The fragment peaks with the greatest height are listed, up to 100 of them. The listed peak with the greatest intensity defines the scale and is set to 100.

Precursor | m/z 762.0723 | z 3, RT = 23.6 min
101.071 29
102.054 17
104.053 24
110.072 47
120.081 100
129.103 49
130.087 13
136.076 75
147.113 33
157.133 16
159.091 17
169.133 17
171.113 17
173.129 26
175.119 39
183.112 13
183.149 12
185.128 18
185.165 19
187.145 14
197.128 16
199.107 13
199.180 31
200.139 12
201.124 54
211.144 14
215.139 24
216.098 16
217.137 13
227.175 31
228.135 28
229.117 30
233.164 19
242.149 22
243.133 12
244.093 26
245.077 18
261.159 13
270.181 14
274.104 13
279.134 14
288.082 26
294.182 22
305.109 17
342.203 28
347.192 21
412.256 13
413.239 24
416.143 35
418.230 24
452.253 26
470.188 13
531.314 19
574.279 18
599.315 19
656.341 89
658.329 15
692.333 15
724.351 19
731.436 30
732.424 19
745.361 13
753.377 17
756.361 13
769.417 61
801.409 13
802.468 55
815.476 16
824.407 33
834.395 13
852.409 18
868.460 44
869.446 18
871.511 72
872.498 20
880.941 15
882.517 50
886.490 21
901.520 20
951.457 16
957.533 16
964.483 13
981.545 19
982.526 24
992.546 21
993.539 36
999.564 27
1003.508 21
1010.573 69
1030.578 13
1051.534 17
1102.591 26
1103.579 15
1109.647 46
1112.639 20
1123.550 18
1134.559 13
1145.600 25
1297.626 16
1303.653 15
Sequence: LAQAEQAGVLSADEVASILAAEK
Reliability: 0.99
Mods: none
Mass error: -0.3 ppm
Bonds covered: 13 of 22
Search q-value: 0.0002
Peak annotations:
101.071 imm Q
102.054 imm E
129.103 y1-H2O
130.087 y1-NH3
147.113 y1
157.133 a2
185.128 b2
347.192 y3
418.230 y4
531.314 y5
731.436 y7
802.468 y8
868.460 b9
886.490 y18 2+
901.520 y9
981.545 b10
1030.578 y10
1051.534 b11-NH3
1145.600 y11
1303.653 y13
Looks chimeric with: DGDQVQLIGFGTFK [z=2] - b3 288.082, y2 294.182, b4 416.143, y4 452.253, y5 599.315, y6 656.341, y9 1010.573

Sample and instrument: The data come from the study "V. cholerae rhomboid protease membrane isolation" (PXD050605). The sample was obtained from Vibrio cholerae O1 biovar El Tor str. N16961. Cells lysed by French Press, membranes pelleted by ultracentrifugation, SDS-PAGE gel cut into 10 bands, in-gel trypsin digestion, nanoLC-MS/MS on Orbitrap Fusion Lumos, data-dependent acquisition. Conditions of this sample: strain: N16961; material: membrane fraction; fraction: gel band 10. Proteolysis: trypsin. Acquired on Orbitrap Fusion Lumos.